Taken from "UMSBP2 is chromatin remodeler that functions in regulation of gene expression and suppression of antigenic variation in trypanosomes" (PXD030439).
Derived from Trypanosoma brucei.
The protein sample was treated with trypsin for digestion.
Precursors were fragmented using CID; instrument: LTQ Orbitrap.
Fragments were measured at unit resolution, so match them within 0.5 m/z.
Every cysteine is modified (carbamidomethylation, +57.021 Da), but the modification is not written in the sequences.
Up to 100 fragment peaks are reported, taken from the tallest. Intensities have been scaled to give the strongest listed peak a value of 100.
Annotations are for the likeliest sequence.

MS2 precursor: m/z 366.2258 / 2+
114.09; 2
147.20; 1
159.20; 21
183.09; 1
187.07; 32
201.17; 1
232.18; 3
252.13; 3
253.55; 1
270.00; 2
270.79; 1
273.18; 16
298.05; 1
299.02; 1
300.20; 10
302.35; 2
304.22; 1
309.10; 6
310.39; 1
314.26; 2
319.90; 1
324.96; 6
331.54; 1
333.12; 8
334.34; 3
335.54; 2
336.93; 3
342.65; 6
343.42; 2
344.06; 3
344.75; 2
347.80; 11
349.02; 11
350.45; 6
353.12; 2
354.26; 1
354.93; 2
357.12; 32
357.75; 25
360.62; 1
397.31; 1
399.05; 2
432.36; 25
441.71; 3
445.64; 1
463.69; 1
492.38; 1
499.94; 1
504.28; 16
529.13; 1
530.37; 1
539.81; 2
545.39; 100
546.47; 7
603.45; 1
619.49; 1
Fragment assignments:
y2+ +GR 232.18
y3+ +T 333.12
y4+ +V 432.36
y5+ +I 545.39
y5++ 273.18
b2+ +SV 187.07
b3+ +I 300.20
a2+ 159.20
p-H2O++ 357.12
y5+ iso1 546.47
Assignment: SVIVTGR - probable
Theoretical neutral mass: 730.4337 Da
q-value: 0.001
From protein: Elongation factor TU, putative (Tb10.389.0070, Q388R1)
Precursor neutral mass: 730.437 Da
Order not fixed by the main ion series: S1-V2, G6-R7